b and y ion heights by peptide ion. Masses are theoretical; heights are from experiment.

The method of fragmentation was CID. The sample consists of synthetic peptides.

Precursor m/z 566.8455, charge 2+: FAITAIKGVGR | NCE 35
m/z:175.119; intensity:6; annotation:y1+ / m/z:219.113; intensity:19; annotation:b2+ / m/z:232.140; intensity:15; annotation:y2+ / m/z:258.666; intensity:2; annotation:y5++ / m/z:315.208; intensity:4; annotation:y6++
m/z:331.209; intensity:7; annotation:y3+ / m/z:332.197; intensity:10; annotation:b3+ / m/z:350.727; intensity:9; annotation:y7++ / m/z:373.234; intensity:17; annotation:b7++ / m/z:388.230; intensity:96; annotation:y4+
m/z:401.251; intensity:46; annotation:y8++ / m/z:401.745; intensity:12; annotation:b8++ / m/z:433.245; intensity:9; annotation:b4+ / m/z:451.279; intensity:2; annotation:b9++ / m/z:457.793; intensity:100; annotation:y9++
m/z:479.790; intensity:2; annotation:b10++ / m/z:493.311; intensity:28; annotation:y10++ / m/z:504.282; intensity:29; annotation:b5+ / m/z:516.325; intensity:79; annotation:y5+ / m/z:617.366; intensity:18; annotation:b6+
m/z:629.409; intensity:67; annotation:y6+ / m/z:700.446; intensity:64; annotation:y7+ / m/z:745.461; intensity:2; annotation:b7+ / m/z:801.494; intensity:82; annotation:y8+ / m/z:802.482; intensity:36; annotation:b8+
m/z:901.551; intensity:4; annotation:b9+ / m/z:914.578; intensity:19; annotation:y9+ / m/z:958.572; intensity:3; annotation:b10+ / m/z:985.615; intensity:1; annotation:y10+

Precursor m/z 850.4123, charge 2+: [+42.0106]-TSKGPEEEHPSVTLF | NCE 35
m/z:279.170; intensity:3; annotation:y2+ / m/z:359.193; intensity:5; annotation:b3+ / m/z:380.218; intensity:4; annotation:y3+ / m/z:386.180; intensity:2; annotation:b7++ / m/z:400.719; intensity:2; annotation:y7++
m/z:416.214; intensity:5; annotation:b4+ / m/z:450.701; intensity:1; annotation:b8++ / m/z:465.240; intensity:2; annotation:y8++ / m/z:479.286; intensity:2; annotation:y4+ / m/z:513.267; intensity:1; annotation:b5+
m/z:519.230; intensity:7; annotation:b9++ / m/z:529.761; intensity:2; annotation:y9++ / m/z:566.318; intensity:2; annotation:y5+ / m/z:567.757; intensity:3; annotation:b10++ / m/z:594.283; intensity:2; annotation:y10++
m/z:611.273; intensity:11; annotation:b11++ / m/z:642.309; intensity:13; annotation:b6+ / m/z:660.807; intensity:25; annotation:b12++ / m/z:663.371; intensity:68; annotation:y6+ / m/z:671.320; intensity:7; annotation:y12++
m/z:711.331; intensity:35; annotation:b13++ / m/z:735.367; intensity:17; annotation:y13++ / m/z:767.873; intensity:40; annotation:b14++ / m/z:771.352; intensity:5; annotation:b7+ / m/z:778.883; intensity:24; annotation:y14++
m/z:800.430; intensity:17; annotation:y7+ / m/z:900.395; intensity:6; annotation:b8+ / m/z:929.473; intensity:7; annotation:y8+ / m/z:1037.453; intensity:100; annotation:b9+ / m/z:1058.515; intensity:11; annotation:y9+
m/z:1134.506; intensity:3; annotation:b10+ / m/z:1187.558; intensity:1; annotation:y10+ / m/z:1221.538; intensity:3; annotation:b11+ / m/z:1284.611; intensity:18; annotation:y11+ / m/z:1320.607; intensity:13; annotation:b12+
m/z:1341.632; intensity:39; annotation:y12+ / m/z:1421.654; intensity:2; annotation:b13+

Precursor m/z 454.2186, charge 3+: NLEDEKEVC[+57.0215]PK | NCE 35
m/z:147.113; intensity:2; annotation:y1+ / m/z:228.134; intensity:1; annotation:b2+ / m/z:244.166; intensity:26; annotation:y2+ / m/z:252.136; intensity:4; annotation:y4++ / m/z:316.657; intensity:1; annotation:y5++
m/z:357.177; intensity:5; annotation:b3+ / m/z:365.174; intensity:29; annotation:b6++ / m/z:380.705; intensity:2; annotation:y6++ / m/z:404.196; intensity:55; annotation:y3+ / m/z:429.696; intensity:35; annotation:b7++
m/z:445.226; intensity:9; annotation:y7++ / m/z:472.204; intensity:1; annotation:b4+ / m/z:479.230; intensity:9; annotation:b8++ / m/z:503.265; intensity:100; annotation:y4+ / m/z:559.245; intensity:4; annotation:b9++
m/z:567.261; intensity:5; annotation:y9++ / m/z:601.246; intensity:2; annotation:b5+ / m/z:607.772; intensity:2; annotation:b10++ / m/z:623.803; intensity:31; annotation:y10++ / m/z:632.307; intensity:68; annotation:y5+
m/z:729.341; intensity:5; annotation:b6+ / m/z:858.384; intensity:6; annotation:b7+ / m/z:957.452; intensity:2; annotation:b8+

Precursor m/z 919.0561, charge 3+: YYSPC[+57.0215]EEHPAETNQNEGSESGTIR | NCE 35
m/z:327.134; intensity:9; annotation:b2+ / m/z:414.166; intensity:9; annotation:b3+ / m/z:446.272; intensity:3; annotation:y4+ / m/z:533.304; intensity:9; annotation:y5+ / m/z:589.276; intensity:2; annotation:y11++
m/z:646.297; intensity:2; annotation:y12++ / m/z:662.347; intensity:8; annotation:y6+ / m/z:682.267; intensity:3; annotation:b11++ / m/z:696.821; intensity:5; annotation:y13++ / m/z:749.379; intensity:7; annotation:y7+
m/z:761.342; intensity:2; annotation:y14++ / m/z:789.812; intensity:2; annotation:b13++ / m/z:796.861; intensity:1; annotation:y15++ / m/z:800.292; intensity:2; annotation:b6+ / m/z:806.400; intensity:39; annotation:y8+
m/z:845.387; intensity:32; annotation:y16++ / m/z:853.841; intensity:3; annotation:b14++ / m/z:910.863; intensity:1; annotation:b15++ / m/z:935.443; intensity:13; annotation:y9+ / m/z:975.384; intensity:8; annotation:b16++
m/z:978.438; intensity:5; annotation:y18++ / m/z:1042.959; intensity:6; annotation:y19++ / m/z:1047.411; intensity:2; annotation:b18++ / m/z:1049.486; intensity:17; annotation:y10+ / m/z:1066.393; intensity:10; annotation:b8+
m/z:1111.932; intensity:3; annotation:b19++ / m/z:1122.975; intensity:6; annotation:y20++ / m/z:1163.446; intensity:9; annotation:b9+ / m/z:1171.501; intensity:100; annotation:y21++ / m/z:1177.544; intensity:5; annotation:y11+
m/z:1215.017; intensity:97; annotation:y22++ / m/z:1234.483; intensity:3; annotation:b10+ / m/z:1291.587; intensity:5; annotation:y12+ / m/z:1296.549; intensity:4; annotation:y23++ / m/z:1363.526; intensity:4; annotation:b11+
m/z:1392.635; intensity:2; annotation:y13+ / m/z:1464.574; intensity:2; annotation:b12+ / m/z:1578.617; intensity:1; annotation:b13+ / m/z:1689.767; intensity:2; annotation:y16+

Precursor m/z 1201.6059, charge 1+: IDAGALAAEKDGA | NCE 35
m/z:390.198; intensity:4; annotation:y4+ / m/z:428.214; intensity:3; annotation:b5+ / m/z:519.241; intensity:4; annotation:y5+ / m/z:541.298; intensity:3; annotation:b6+ / m/z:590.278; intensity:14; annotation:y6+
m/z:612.335; intensity:7; annotation:b7+ / m/z:661.315; intensity:13; annotation:y7+ / m/z:683.372; intensity:7; annotation:b8+ / m/z:774.399; intensity:11; annotation:y8+ / m/z:812.415; intensity:22; annotation:b9+
m/z:845.436; intensity:5; annotation:y9+ / m/z:902.458; intensity:10; annotation:y10+ / m/z:940.510; intensity:12; annotation:b10+ / m/z:973.495; intensity:100; annotation:y11+ / m/z:1055.537; intensity:76; annotation:b11+
m/z:1088.522; intensity:4; annotation:y12+ / m/z:1112.558; intensity:27; annotation:b12+

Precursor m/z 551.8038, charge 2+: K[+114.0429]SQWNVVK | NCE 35
m/z:230.150; intensity:64; annotation:y4++ / m/z:246.181; intensity:39; annotation:y2+ / m/z:330.177; intensity:25; annotation:b2+ / m/z:345.250; intensity:16; annotation:y3+ / m/z:379.683; intensity:4; annotation:b5++
m/z:387.219; intensity:2; annotation:y6++ / m/z:429.217; intensity:11; annotation:b6++ / m/z:458.236; intensity:27; annotation:b3+ / m/z:459.293; intensity:50; annotation:y4+ / m/z:478.751; intensity:7; annotation:b7++
m/z:644.315; intensity:18; annotation:b4+ / m/z:645.372; intensity:77; annotation:y5+ / m/z:758.358; intensity:12; annotation:b5+ / m/z:773.430; intensity:87; annotation:y6+ / m/z:857.426; intensity:53; annotation:b6+
m/z:860.462; intensity:42; annotation:y7+ / m/z:956.495; intensity:100; annotation:b7+

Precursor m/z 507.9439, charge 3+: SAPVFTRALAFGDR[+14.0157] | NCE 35
m/z:361.183; intensity:33; annotation:y3+ / m/z:415.730; intensity:22; annotation:b8++ / m/z:472.272; intensity:100; annotation:b9++ / m/z:502.266; intensity:11; annotation:b5+ / m/z:579.289; intensity:56; annotation:y5+
m/z:581.324; intensity:56; annotation:b11++ / m/z:584.317; intensity:33; annotation:y10++ / m/z:682.378; intensity:89; annotation:y12++

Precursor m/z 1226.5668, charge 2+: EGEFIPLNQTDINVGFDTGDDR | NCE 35
m/z:462.194; intensity:2; annotation:y4+ / m/z:463.182; intensity:1; annotation:b4+ / m/z:563.242; intensity:10; annotation:y5+ / m/z:576.266; intensity:7; annotation:b5+ / m/z:673.319; intensity:2; annotation:b6+
m/z:678.269; intensity:7; annotation:y6+ / m/z:786.403; intensity:3; annotation:b7+ / m/z:825.337; intensity:6; annotation:y7+ / m/z:833.869; intensity:2; annotation:y15++ / m/z:882.359; intensity:48; annotation:y8+
m/z:900.446; intensity:3; annotation:b8+ / m/z:938.937; intensity:61; annotation:y17++ / m/z:981.427; intensity:14; annotation:y9+ / m/z:995.479; intensity:20; annotation:y18++ / m/z:1028.505; intensity:3; annotation:b9+
m/z:1069.013; intensity:3; annotation:y19++ / m/z:1095.470; intensity:38; annotation:y10+ / m/z:1129.552; intensity:3; annotation:b10+ / m/z:1133.535; intensity:3; annotation:y20++ / m/z:1162.046; intensity:20; annotation:y21++
m/z:1208.554; intensity:52; annotation:y11+ / m/z:1244.579; intensity:2; annotation:b11+ / m/z:1323.581; intensity:13; annotation:y12+ / m/z:1357.663; intensity:13; annotation:b12+ / m/z:1424.629; intensity:13; annotation:y13+
m/z:1471.706; intensity:5; annotation:b13+ / m/z:1552.687; intensity:17; annotation:y14+ / m/z:1570.775; intensity:17; annotation:b14+ / m/z:1627.796; intensity:3; annotation:b15+ / m/z:1666.730; intensity:15; annotation:y15+
m/z:1774.865; intensity:3; annotation:b16+ / m/z:1779.814; intensity:1; annotation:y16+ / m/z:1876.867; intensity:100; annotation:y17+ / m/z:1889.892; intensity:5; annotation:b17+ / m/z:1990.939; intensity:1; annotation:b18+

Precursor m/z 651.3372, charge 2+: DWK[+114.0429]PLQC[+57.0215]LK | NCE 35
m/z:302.114; intensity:2; annotation:b2+ / m/z:420.228; intensity:4; annotation:y3+ / m/z:500.784; intensity:46; annotation:y7++ / m/z:544.251; intensity:67; annotation:b3+ / m/z:548.286; intensity:3; annotation:y4+
m/z:593.824; intensity:36; annotation:y8++ / m/z:661.370; intensity:1; annotation:y5+ / m/z:754.388; intensity:2; annotation:b5+ / m/z:758.423; intensity:100; annotation:y6+ / m/z:882.447; intensity:2; annotation:b6+
m/z:1000.561; intensity:7; annotation:y7+ / m/z:1155.562; intensity:3; annotation:b8+

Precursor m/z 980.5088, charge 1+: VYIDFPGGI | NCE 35
m/z:343.198; intensity:100; annotation:y4+ / m/z:376.223; intensity:4; annotation:b3+ / m/z:490.266; intensity:33; annotation:y5+ / m/z:491.250; intensity:6; annotation:b4+ / m/z:605.293; intensity:15; annotation:y6+
m/z:638.318; intensity:84; annotation:b5+ / m/z:718.377; intensity:18; annotation:y7+ / m/z:735.371; intensity:14; annotation:b6+ / m/z:792.393; intensity:11; annotation:b7+ / m/z:849.414; intensity:35; annotation:b8+
m/z:881.440; intensity:1; annotation:y8+

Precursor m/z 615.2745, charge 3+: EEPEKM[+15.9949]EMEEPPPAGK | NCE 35
m/z:235.142; intensity:1; annotation:y5++ / m/z:259.092; intensity:8; annotation:b2+ / m/z:283.668; intensity:22; annotation:y6++ / m/z:348.190; intensity:1; annotation:y7++ / m/z:372.224; intensity:5; annotation:y4+
m/z:412.711; intensity:5; annotation:y8++ / m/z:445.184; intensity:1; annotation:b7++ / m/z:469.277; intensity:10; annotation:y5+ / m/z:478.231; intensity:4; annotation:y9++ / m/z:485.188; intensity:2; annotation:b4+
m/z:510.704; intensity:18; annotation:b8++ / m/z:542.753; intensity:2; annotation:y10++ / m/z:566.330; intensity:100; annotation:y6+ / m/z:575.226; intensity:7; annotation:b9++ / m/z:639.747; intensity:20; annotation:b10++
m/z:680.318; intensity:5; annotation:y12++ / m/z:688.273; intensity:4; annotation:b11++ / m/z:695.372; intensity:12; annotation:y7+ / m/z:744.839; intensity:1; annotation:y13++ / m/z:760.318; intensity:2; annotation:b6+
m/z:785.326; intensity:1; annotation:b13++ / m/z:793.365; intensity:59; annotation:y14++ / m/z:820.845; intensity:2; annotation:b14++ / m/z:824.415; intensity:12; annotation:y8+ / m/z:889.361; intensity:2; annotation:b7+
m/z:955.455; intensity:1; annotation:y9+ / m/z:1020.401; intensity:2; annotation:b8+ / m/z:1084.498; intensity:1; annotation:y10+